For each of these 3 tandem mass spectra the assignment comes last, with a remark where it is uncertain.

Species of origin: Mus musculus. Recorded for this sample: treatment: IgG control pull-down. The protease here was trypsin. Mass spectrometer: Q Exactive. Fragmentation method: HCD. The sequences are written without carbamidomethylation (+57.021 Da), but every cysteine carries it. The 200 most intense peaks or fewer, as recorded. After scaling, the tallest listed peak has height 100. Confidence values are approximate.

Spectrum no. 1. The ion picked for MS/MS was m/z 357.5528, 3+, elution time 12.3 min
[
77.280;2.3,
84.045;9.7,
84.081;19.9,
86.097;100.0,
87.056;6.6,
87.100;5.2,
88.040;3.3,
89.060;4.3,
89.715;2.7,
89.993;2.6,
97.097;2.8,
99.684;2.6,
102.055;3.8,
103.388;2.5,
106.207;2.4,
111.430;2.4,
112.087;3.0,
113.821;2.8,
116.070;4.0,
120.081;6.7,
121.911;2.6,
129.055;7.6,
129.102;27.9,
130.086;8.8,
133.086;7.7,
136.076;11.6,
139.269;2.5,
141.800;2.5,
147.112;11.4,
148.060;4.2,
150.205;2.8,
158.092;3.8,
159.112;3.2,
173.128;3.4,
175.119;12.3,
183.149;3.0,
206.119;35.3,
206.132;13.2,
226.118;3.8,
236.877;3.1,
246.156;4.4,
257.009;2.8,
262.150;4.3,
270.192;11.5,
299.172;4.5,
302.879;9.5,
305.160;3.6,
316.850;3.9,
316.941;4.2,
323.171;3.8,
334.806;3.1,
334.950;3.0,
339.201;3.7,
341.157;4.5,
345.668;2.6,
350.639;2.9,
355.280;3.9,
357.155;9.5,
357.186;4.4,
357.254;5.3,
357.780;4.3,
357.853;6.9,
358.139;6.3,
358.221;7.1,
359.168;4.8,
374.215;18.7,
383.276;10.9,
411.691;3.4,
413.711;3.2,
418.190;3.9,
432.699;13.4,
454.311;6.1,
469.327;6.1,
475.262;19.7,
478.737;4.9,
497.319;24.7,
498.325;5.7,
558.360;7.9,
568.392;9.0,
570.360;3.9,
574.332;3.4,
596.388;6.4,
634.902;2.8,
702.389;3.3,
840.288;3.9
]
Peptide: RILNVTQAR
Probability correct: 0.99
Mods: none | Chemical formula: C45H83N17O13 | Theoretical neutral mass: 1069.6356 Da | Matched intensity: 41% | Backbone bonds with an ion: 7 of 8 | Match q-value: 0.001 | Species: Mus musculus | Order taken from the database: R1-I2
Assignments: 84.045 [Q-NH3 immonium]; 86.097 [L/I immonium]; 87.056 [N immonium]; 87.100 [L/I immonium M+1]; 112.087 [R-NH3 immonium]; 158.092 [y1-NH3]; 175.119 [y1]; 246.156 [y2]; 270.192 [b2]; 355.280 [a3]; 374.215 [y3]; 383.276 [b3]; 469.327 [a4]; 475.262 [y4]; 497.319 [b4]; 498.325 [b4 M+1]; 568.392 [a5]; 574.332 [y5]; 596.388 [b5]

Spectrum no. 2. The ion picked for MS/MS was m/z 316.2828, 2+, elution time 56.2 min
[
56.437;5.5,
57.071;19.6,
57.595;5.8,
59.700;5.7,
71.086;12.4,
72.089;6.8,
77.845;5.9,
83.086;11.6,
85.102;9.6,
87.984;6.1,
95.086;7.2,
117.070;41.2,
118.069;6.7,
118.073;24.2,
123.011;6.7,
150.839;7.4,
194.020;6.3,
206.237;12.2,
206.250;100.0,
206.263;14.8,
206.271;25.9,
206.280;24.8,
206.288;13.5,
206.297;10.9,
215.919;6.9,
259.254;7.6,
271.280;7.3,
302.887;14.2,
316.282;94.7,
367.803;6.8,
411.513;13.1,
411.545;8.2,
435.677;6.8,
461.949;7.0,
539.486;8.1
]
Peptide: no confident match

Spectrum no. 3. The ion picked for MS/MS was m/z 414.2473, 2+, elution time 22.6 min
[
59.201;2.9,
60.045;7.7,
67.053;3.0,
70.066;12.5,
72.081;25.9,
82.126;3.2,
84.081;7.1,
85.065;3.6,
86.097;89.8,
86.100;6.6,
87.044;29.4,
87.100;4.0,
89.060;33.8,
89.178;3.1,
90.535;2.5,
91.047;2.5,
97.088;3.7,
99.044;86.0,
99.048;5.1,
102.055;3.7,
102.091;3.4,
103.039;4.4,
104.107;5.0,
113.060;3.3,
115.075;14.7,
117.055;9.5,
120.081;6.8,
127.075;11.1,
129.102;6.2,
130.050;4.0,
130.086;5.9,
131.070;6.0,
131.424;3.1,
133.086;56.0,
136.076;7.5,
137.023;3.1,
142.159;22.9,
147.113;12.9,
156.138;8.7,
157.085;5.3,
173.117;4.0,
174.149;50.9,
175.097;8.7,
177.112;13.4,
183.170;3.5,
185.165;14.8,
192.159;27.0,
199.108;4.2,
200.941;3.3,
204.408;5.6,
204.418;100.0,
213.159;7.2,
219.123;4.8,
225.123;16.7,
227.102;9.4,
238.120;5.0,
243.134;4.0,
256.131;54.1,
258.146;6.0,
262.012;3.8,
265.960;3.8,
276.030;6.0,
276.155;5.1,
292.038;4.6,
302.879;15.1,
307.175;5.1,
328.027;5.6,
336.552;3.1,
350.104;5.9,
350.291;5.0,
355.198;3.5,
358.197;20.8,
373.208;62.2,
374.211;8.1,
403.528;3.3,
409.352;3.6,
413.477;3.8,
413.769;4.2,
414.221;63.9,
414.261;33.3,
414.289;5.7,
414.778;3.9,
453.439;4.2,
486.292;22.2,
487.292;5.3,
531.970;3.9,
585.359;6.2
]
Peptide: (ac)-SLVIPEK
Probability correct: 0.95
Mods: acetylation on the N-terminus | Chemical formula: C38H66N8O12 | Theoretical neutral mass: 826.4800 Da | Matched intensity: 27% | Backbone bonds with an ion: 6 of 6 | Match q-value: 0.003 | Order taken from the database: none
Assignments: 60.045 [S immonium]; 70.066 [P immonium]; 72.081 [V immonium]; 84.081 [K-NH3 immonium]; 86.097 [L/I immonium]; 87.100 [L/I immonium M+1]; 102.055 [a1]; 129.102 [y1-H2O]; 130.050 [b1]; 130.086 [y1-NH3]; 147.113 [y1]; 225.123 [b2-H2O]; 243.134 [b2]; 258.146 [y2-H2O]; 276.155 [y2]; 355.198 [y3-H2O]; 373.208 [y3]; 374.211 [y3 M+1]; 486.292 [y4]; 487.292 [y4 M+1]; 585.359 [y5]